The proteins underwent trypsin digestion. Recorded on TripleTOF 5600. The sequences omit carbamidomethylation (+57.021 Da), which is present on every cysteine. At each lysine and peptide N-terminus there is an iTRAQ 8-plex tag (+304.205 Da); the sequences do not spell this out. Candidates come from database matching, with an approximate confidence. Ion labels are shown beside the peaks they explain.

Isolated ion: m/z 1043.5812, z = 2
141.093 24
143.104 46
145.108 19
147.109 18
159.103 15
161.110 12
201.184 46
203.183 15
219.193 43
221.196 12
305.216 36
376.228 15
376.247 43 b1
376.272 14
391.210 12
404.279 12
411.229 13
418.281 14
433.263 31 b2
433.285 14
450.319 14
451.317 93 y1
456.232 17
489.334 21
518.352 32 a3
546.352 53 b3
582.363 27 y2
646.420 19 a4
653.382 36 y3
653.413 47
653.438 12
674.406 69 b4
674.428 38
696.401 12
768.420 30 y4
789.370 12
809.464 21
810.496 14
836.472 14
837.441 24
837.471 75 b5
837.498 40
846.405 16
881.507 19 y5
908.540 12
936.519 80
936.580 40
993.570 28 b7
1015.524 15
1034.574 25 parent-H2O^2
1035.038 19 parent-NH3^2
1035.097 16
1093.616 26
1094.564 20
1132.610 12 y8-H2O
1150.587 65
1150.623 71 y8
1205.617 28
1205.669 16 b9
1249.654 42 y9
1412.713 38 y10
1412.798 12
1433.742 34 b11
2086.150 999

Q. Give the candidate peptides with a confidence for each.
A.
1. AGLQYVGPDLDAMK (prob. 0.99)

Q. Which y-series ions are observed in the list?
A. y1, y2, y3, y4, y5, y8, y9 and y10.

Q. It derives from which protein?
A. PCI domain-containing protein (Ahy_A10g048042, A0A445B439), residues 348 to 361; the same sequence is also encoded elsewhere (other genes: 3).